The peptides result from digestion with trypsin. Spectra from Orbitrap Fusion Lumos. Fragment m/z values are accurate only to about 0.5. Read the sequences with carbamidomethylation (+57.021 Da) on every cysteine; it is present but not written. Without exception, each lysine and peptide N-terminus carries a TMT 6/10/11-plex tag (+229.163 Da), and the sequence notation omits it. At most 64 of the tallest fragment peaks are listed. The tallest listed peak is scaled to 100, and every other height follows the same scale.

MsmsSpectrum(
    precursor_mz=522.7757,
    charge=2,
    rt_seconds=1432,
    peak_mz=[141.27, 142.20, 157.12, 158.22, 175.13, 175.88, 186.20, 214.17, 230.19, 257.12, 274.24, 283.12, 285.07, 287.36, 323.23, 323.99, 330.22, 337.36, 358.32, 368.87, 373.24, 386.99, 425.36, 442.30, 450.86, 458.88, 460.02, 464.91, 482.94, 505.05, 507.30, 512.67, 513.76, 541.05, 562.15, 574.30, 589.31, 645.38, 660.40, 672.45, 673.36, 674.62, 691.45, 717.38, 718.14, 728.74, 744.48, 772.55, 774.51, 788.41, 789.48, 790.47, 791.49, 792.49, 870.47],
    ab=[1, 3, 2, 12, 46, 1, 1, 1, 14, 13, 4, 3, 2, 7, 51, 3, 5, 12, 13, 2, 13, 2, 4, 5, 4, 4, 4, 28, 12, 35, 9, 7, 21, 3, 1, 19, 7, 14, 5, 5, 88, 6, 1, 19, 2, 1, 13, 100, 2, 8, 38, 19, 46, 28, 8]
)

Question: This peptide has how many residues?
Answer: Length: 7 residues.

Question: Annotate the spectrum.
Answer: 157.12 = y1-H2O; 175.13 = y1; 257.12 = y2-NH3; 274.24 = y2; 330.22 = a2; 358.32 = b2; 373.24 = y3; 442.30 = y4-H3PO4; 513.76 = parent-H2O^2+; 574.30 = b4-H3PO4; 589.31 = y5-H3PO4; 660.40 = y6-H3PO4; 673.36 = b5-H3PO4; 772.55 = b6-H3PO4; 870.47 = b6

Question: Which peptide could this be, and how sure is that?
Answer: GAFS(ph)VVR
Estimated confidence: 99%
Other contenders: none in contention

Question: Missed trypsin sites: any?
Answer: It has none.

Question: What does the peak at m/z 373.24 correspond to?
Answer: The m/z 373.24 peak is y3, meaning the last 3 residues (VVR), charge 1+.

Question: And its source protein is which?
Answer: Calcium/calmodulin-dependent protein kinase type II subunit beta (CAMK2B, Q13554), residues 23 to 29 (not unique: other genes encoding it, 3).